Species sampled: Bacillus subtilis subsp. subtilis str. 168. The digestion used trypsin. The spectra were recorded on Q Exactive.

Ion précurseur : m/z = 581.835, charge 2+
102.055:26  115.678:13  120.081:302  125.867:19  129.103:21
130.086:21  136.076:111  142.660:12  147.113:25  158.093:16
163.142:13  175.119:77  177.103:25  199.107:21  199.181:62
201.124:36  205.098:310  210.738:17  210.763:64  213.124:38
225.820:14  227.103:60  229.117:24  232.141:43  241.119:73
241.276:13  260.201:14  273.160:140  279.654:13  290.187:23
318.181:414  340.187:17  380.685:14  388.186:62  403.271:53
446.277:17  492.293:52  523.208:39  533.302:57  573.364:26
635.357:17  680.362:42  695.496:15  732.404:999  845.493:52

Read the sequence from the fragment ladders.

A neutral mass of 1161.655 Da follows from the precursor at m/z 581.835 with charge 2+.

Series: y; read from: C-terminus; start: water plus a proton (19.018):
y1 175.119: +156.101 = R
y2 232.141: +57.022 = G
y4 492.293: +260.152 = a gap that could be F + L/I
y5 635.357: +143.064 = E(+14.02)
y6 732.404: +97.047 = P
y7 845.493: +113.089 = L/I
Remainder from the last y ion to MH+: 317.17 = residues left unassigned

b series, read from the N-terminus, beginning at a proton (1.007):
b2 205.098: +204.091 = a gap that could be F + G
b3 318.181: +113.083 = L/I

Reading, N- to C-terminus: <204.091>LLPE[+14.0157]<260.152>GR (unresolved stretches are given as masses). L stands for leucine or isoleucine, which have the same mass.

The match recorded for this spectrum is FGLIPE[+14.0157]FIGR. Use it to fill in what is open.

Gap 204.091 -> FG (204.090)
Gap 260.152 -> FI (260.152)
Whole peptide: calculated 1161.655 Da, measured 1161.655.

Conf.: 0.90
Peak annotations:
| m/z | ion |
|---|---|
| 120.081 | imm(F) |
| 158.093 | y1-NH3 |
| 175.119 | y1 |
| 177.103 | a2 |
| 205.098 | b2 |
| 213.124 | internal PE[+14.0157]-CO |
| 232.141 | y2 |
| 241.119 | internal PE[+14.0157] |
| 290.187 | a3 |
| 318.181 | b3 |
| 388.186 | internal PE[+14.0157]F |
| 492.293 | y4 |
| 635.357 | y5 |
| 732.404 | y6 |
| 845.493 | y7 |